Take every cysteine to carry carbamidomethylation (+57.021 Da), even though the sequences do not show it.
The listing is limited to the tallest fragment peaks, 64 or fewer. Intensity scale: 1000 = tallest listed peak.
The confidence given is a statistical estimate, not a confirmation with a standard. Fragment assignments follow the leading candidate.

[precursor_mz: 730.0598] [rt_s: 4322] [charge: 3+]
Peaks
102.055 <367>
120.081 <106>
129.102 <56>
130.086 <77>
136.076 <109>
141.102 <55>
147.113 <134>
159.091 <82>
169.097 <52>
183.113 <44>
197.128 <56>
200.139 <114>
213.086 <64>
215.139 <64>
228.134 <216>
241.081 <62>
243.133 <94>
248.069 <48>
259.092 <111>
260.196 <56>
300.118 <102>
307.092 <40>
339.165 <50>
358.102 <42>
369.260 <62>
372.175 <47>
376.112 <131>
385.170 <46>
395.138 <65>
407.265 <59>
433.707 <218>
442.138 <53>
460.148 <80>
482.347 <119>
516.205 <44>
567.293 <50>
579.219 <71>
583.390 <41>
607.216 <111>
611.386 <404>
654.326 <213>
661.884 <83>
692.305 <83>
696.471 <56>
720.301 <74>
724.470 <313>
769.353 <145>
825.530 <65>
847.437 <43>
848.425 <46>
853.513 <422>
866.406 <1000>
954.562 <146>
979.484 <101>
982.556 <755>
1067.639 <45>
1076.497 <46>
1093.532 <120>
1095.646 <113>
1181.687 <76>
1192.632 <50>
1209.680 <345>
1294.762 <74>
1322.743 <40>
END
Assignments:
| m/z | ion |
|---|---|
| 866.406 | y7+ |
| 982.556 | b8+ |
| 853.513 | b7+ |
| 611.386 | b5+ |
| 102.055 | imm E |
| 1209.680 | b10+ |
| 724.470 | b6+ |
| 433.707 | y7++ |
| 228.134 | internal-LN |
| 654.326 | y5+ |
| 954.562 | a8+ |
| 769.353 | y6+ |
| 147.113 | y1+ |
| 1093.532 | y9+ |
| 482.347 | b4+ |
| 200.139 | internal-LN-CO |
| 1095.646 | b9+ |
| 259.092 | internal-EE |
| 607.216 | internal-PDSCF |
| 120.081 | imm F |
| 300.118 | internal-PDS |
| 979.484 | y8+ |
| 243.133 | internal-IE |
| 661.884 | b11++ |
| 460.148 | internal-PDSC |
| 130.086 | y1-NH3+ |
| 1181.687 | a10+ |
| 720.301 | internal-PDSCFL |
| 395.138 | internal-SCF |
| 215.139 | internal-IE-CO |
| 213.086 | internal-PD |
| 241.081 | internal-EE-H2O |
| 369.260 | b3+ |
| 407.265 | y3+ |
| 696.471 | a6+ |
| 129.102 | y1-H2O+ |
| 260.196 | y2+ |
| 567.293 | y4+ |
| 248.069 | internal-SC |
| 372.175 | internal-ELE |
| 1076.497 | y9-NH3+ |
| 1067.639 | a9+ |
| 583.390 | a5+ |
Assignment: RLVIELEELNLPDSCFLK
P(correct): 0.99
Mods: only the fixed ones; Elemental formula: C98H162N24O30S; Backbone bonds with an ion: 15 of 17; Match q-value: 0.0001; Protein match: Protein CMSS1 (CMSS1, Q9BQ75); Residues: 107-124; Species: Homo sapiens

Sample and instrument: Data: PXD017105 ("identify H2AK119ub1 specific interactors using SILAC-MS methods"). Origin (species): Homo sapiens. SILAC-labelled 293T nuclear extract; pull-down with biotinylated H2A or H2AK119ub1 mononucleosomes on streptavidin beads; light and heavy eluates combined, in-gel digested; nano-LC-MS/MS on Easy nLC 1000 with Q Exactive. Sample details: strain: HEK293T; material: nuclear extract pull-down; extract: mononucleosome pull-down, in-gel digest; bait: H2AK119ub1 mononucleosome and unmodified H2A mononucleosome mixed. The sample was digested using trypsin. Fragmentation: HCD; instrument: Q Exactive.